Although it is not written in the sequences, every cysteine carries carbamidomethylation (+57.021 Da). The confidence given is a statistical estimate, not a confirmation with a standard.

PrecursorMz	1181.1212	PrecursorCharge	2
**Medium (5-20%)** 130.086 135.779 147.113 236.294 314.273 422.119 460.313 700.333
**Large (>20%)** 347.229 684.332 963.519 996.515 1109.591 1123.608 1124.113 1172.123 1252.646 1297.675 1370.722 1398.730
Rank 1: DIRPSDIAQITSTPTSSMLTVK
Certainty: strong, 90%
Other possibilities: nothing close
PTMs: none
Theoretical neutral mass: 2360.2257 Da
Cleavages seen: 9 of 21
Species: Mus musculus
Observed mass: 2360.228 Da
Labelled peaks:
147.113 → y1 +K
347.229 → y3 +TV
460.313 → y4 +L
963.519 → y9
1252.646 → y12 +TST
1123.608 → y21²⁺
684.332 → b6
996.515 → b9 +IAQ
1109.591 → b10 +I
1297.675 → b12 +TS
1398.730 → b13 +T
130.086 → y1-NH3
1370.722 → a13
1172.123 → prec-H2O²⁺
1124.113 → y21²⁺ 13C

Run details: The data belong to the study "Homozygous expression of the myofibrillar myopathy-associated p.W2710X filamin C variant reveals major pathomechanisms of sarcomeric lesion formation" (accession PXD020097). Species: Mus musculus. Recorded for this sample: material: soleus muscle fiber sarcoplasm, laser-microdissected; extract: tryptic digest. Peptides were generated by digestion with trypsin. The mass spectrometer was Q Exactive.